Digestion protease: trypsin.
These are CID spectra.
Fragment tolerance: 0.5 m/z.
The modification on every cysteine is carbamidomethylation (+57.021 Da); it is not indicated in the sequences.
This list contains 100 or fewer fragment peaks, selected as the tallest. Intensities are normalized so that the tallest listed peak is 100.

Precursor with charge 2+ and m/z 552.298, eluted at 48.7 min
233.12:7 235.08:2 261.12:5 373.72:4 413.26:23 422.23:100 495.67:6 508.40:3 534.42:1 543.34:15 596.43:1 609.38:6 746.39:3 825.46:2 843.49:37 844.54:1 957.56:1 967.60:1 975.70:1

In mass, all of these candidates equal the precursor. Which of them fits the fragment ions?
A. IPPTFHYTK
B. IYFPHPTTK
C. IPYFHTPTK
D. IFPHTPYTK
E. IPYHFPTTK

Best fit: D
Per candidate, the matched b and y ions number 2 for A, 2 for B, 3 for C, 10 for D and 3 for E.

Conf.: very high, 99%
Fragment assignments: a2 = 233.12, b2 = 261.12, y6^2 = 373.72, y7-H2O^2 = 413.26, y7^2 = 422.23, y4 = 508.40, precursor-H2O^2 = 543.34, b5 = 596.43, y5 = 609.38, y6 = 746.39, y7-H2O = 825.46, y7 = 843.49, y7 isotope = 844.54, b8 = 957.56